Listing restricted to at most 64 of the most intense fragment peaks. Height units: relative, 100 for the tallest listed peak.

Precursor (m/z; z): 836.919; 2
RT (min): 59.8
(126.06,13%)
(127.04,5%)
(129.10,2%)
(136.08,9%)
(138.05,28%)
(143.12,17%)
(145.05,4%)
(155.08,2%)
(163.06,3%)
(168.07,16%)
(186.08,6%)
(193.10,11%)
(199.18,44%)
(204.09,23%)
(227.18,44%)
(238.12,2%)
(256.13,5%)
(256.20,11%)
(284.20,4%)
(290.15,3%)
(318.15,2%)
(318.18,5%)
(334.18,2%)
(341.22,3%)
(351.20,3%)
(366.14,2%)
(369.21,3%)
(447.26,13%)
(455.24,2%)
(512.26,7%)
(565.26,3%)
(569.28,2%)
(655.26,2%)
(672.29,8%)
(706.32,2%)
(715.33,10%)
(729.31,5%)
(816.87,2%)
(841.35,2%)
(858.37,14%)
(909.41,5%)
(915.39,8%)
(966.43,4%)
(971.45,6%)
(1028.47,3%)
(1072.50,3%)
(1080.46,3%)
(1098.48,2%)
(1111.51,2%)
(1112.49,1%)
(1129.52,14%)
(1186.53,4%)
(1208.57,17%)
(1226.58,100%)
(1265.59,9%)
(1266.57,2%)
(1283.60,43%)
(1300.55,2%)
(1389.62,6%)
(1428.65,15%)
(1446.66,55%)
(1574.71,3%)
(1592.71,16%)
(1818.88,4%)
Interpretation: no peptide assigned

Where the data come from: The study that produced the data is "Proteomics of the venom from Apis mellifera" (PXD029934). Organism: Apis mellifera. Conditions of this sample: material: crude venom. Digestion protease: trypsin. Instrument of acquisition: Q Exactive HF-X.